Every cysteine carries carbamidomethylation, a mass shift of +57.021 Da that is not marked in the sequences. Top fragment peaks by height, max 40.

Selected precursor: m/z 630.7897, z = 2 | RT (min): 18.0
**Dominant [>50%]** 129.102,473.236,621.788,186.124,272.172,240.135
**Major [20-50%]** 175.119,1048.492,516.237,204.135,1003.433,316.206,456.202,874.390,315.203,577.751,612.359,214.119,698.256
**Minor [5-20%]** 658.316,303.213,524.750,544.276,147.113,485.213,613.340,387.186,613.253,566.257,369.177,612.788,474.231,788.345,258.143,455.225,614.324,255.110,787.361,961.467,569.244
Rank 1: EKESENAPGDGK, 0.99
Mods: none
Explained intensity: 52%
Bond coverage: 8 of 11
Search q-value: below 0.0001
Protein match: E3 ubiquitin-protein ligase RBBP6 (RBBP6, Q7Z6E9)
Protein positions: 918-929
Observed mass: 1259.565 Da
Residues the ladder does not order: E1-K2, P8-D10
Ion assignments: 147.113: y1 +K; 204.135: y2 +G; 473.236: y5 +PGD; 544.276: y6 +A; 658.316: y7 +N; 787.361: y8 +E; 874.390: y9 +S; 1003.433: y10 +E; 258.143: b2 +EK; 387.186: b3 +E; 788.345: b7; 129.102: y1-18; 186.124: y2-18; 455.225: y5-18; 240.135: b2-18; 369.177: b3-18; 621.788: p-18^2+

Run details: The analysed material came from Homo sapiens. Enzyme: trypsin. Acquired on Q Exactive HF with HCD.